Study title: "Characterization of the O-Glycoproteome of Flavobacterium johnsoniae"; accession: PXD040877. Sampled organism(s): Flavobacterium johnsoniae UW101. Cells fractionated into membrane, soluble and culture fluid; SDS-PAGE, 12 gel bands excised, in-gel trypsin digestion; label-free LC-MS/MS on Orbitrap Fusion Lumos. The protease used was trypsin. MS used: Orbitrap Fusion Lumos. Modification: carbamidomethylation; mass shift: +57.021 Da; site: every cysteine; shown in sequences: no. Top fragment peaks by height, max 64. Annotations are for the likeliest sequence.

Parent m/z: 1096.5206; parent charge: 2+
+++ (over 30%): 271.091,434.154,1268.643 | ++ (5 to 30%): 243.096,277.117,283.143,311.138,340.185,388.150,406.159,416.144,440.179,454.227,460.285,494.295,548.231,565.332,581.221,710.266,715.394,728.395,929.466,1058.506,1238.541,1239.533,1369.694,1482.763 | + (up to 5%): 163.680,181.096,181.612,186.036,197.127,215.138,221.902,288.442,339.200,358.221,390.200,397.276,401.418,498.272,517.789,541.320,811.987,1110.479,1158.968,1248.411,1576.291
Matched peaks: 197.127 = int(LT-H2O), 215.138 = int(LT), 243.096 = a2+, 271.091 = b2+, 277.117 = int(FE), 283.143 = int(YF-CO), 311.138 = int(YF), 340.185 = int(PIE), 390.200 = int(FEL), 406.159 = a3+, 416.144 = b3-H2O+, 434.154 = b3+, 440.179 = int(EYF), 454.227 = int(PIEN), 494.295 = y4+, 565.332 = y5+, 581.221 = b4+, 710.266 = b5+, 728.395 = y6+, 929.466 = y8+, 1058.506 = y9+, 1268.643 = y11+, 1369.694 = y12+
First choice: (+26.02)-DEYFELTPIENSYASFLK, 85%
Modified residues: an acetaldehyde adduct on the N-terminus | Calculated mass: 2191.0361 Da | Precursor error: -4.3 ppm | Species: Flavobacterium johnsoniae | Order not shown by the fragments: D1-E2, P8-I9, N11-S12, S15-K18